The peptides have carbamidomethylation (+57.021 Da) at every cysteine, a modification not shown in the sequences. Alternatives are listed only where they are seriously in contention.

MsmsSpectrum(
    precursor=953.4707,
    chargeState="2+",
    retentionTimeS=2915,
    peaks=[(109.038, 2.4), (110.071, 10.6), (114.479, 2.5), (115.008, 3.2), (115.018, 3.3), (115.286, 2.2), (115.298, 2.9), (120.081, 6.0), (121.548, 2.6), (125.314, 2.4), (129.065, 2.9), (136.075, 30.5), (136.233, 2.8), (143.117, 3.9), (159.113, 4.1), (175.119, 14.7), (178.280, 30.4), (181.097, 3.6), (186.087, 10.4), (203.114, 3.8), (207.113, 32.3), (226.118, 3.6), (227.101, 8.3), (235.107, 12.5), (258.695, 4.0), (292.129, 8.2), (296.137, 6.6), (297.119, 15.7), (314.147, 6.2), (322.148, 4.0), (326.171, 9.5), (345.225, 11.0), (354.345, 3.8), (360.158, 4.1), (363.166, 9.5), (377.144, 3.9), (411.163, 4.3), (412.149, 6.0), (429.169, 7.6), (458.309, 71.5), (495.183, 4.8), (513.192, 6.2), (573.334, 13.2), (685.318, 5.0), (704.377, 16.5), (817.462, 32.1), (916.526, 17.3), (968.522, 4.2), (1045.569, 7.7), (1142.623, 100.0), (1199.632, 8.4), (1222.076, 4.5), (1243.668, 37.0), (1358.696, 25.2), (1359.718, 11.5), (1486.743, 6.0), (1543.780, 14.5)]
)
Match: AYQGQDTPEVLMDIGLR (prob. 99%)
Error: -1.8 ppm
Protein match: Tyrosine-protein kinase receptor UFO (AXL, P30530)
Position in protein: 370-386
Measured neutral mass: 1904.927 Da
Specificity: one end was not made by the enzyme
Residues the ladder does not order: A1-Y2, G15-L16
Interpreted peaks: 175.119 y1; 345.225 y3; 458.309 y4; 573.334 y5; 704.377 y6; 817.462 y7; 916.526 y8; 1045.569 y9; 1142.623 y10; 1243.668 y11; 1358.696 y12; 1486.743 y13; 1543.780 y14; 235.107 b2; 363.166 b3; 207.113 a2; 186.087 int. QG; 227.101 int. PE; 292.129 int. YQ; 314.147 int. QGQ; 326.171 int. PEV; 360.158 int. LMD; 429.169 int. QGQD; 685.318 int. PEVLMD; 136.075 immonium Y

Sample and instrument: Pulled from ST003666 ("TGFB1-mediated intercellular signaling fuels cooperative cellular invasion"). The sample was prepared from Homo sapiens. The sample: material: conditioned medium; strain: follower subpopulation. The protease here was trypsin. Spectra from Thermo Orbitrap Fusion Lumos Tribrid, fragmentation method HCD.